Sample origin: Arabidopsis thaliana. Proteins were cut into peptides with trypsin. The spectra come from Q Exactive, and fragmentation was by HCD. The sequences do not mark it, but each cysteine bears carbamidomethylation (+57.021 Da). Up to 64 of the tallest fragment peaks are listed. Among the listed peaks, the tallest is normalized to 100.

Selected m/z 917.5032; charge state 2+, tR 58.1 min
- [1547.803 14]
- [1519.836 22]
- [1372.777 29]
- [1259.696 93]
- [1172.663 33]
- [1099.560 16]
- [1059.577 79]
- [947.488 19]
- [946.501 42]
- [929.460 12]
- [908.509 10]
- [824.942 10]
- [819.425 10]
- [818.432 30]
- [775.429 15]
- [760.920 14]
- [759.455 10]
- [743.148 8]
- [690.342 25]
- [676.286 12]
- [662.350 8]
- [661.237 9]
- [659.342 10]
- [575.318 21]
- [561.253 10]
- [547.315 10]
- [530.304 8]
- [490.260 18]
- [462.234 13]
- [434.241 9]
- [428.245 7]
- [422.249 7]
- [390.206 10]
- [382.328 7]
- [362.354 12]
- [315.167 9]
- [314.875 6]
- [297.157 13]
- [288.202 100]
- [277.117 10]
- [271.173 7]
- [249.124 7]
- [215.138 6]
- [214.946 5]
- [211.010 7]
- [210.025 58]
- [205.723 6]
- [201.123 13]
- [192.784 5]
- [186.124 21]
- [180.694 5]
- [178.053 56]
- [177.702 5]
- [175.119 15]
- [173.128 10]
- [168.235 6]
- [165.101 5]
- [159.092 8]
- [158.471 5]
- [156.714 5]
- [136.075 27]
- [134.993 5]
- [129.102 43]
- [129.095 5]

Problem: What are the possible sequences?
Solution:
  GKEFLSIIQKAESDLR, 99%

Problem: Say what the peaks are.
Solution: 173.128 -> int LS-CO | 175.119 -> y1 | 186.124 -> b2 | 201.123 -> int LS | 249.124 -> int EF-CO | 271.173 -> y2-NH3 | 277.117 -> int EF | 288.202 -> y2 | 297.157 -> b3-H2O | 315.167 -> b3 | 434.241 -> a4 | 462.234 -> b4 | 490.260 -> y4 | 575.318 -> b5 | 662.350 -> b6 | 690.342 -> y6 | 775.429 -> b7 | 818.432 -> y7 | 824.942 -> y14++ | 908.509 -> parent-H2O++ | 929.460 -> y8-NH3 | 946.501 -> y8 | 1059.577 -> y9 | 1172.663 -> y10 | 1259.696 -> y11 | 1372.777 -> y12 | 1519.836 -> y13

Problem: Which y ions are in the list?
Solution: y1, y2, y4, y6, y7, y8, y9, y10, y11, y12, y13 and y14.

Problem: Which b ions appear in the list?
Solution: b2, b3, b4, b5, b6 and b7.

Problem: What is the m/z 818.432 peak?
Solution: m/z 818.432 is y7: the last 7 residues (KAESDLR), charge 1+.

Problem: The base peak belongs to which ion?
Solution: The identity of the m/z 288.202 peak is y2: the last 2 residues (LR), charge 1+.